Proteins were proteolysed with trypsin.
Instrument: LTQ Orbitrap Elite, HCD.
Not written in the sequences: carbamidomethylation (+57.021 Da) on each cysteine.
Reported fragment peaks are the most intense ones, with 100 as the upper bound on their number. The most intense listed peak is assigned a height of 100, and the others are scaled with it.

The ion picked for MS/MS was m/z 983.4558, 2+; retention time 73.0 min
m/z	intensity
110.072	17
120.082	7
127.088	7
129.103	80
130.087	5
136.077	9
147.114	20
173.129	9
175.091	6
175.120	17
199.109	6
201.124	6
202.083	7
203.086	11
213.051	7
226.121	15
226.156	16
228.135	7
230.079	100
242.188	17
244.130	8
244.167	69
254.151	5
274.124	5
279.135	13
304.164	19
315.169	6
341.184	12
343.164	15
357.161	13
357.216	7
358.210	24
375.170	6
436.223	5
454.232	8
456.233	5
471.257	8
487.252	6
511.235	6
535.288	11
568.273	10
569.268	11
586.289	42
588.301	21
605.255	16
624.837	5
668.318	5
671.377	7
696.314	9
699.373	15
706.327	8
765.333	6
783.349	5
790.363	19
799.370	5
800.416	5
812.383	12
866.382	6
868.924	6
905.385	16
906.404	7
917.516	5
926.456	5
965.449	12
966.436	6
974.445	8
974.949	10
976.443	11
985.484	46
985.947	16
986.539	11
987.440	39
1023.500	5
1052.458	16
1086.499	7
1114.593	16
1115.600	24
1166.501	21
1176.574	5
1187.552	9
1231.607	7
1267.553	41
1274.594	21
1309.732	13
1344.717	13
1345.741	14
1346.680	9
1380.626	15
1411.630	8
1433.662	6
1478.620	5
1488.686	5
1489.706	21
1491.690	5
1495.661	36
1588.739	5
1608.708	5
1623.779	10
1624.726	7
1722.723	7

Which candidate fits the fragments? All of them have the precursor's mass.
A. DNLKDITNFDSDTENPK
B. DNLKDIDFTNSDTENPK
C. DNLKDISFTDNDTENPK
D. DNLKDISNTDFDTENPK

The peptide is DNLKDITNFDSDTENPK (A). The counts of b and y ions that match are 23 for A, 20 for B, 18 for C and 18 for D.

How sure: almost certain, 99%
Marked peaks: {"y1": 147.114, "y2": 244.167, "y3": 358.210, "y4": 487.252, "y5": 588.301, "y7": 790.363, "y8": 905.385, "y9": 1052.458, "y10": 1166.501, "y11": 1267.553, "y12": 1380.626, "y13": 1495.661, "y14": 1623.779, "y14^2": 812.383, "y15^2": 868.924, "b2": 230.079, "b3": 343.164, "b4": 471.257, "b5": 586.289, "b6": 699.373, "b7": 800.416, "b10": 1176.574, "b14": 1608.708, "y1-H2O": 129.103, "y1-NH3": 130.087, "y2-H2O": 226.156, "y3-NH3": 341.184, "y13-NH3": 1478.620, "b2-NH3": 213.051, "b4-NH3": 454.232, "b5-H2O": 568.273, "a2": 202.083, "a3": 315.169, "a6": 671.377, "prec-H2O^2": 974.445, "prec-NH3^2": 974.949, "int NL": 228.135, "int LK": 242.188, "int KD": 244.130, "int LKD": 357.216, "Imm-F": 120.082}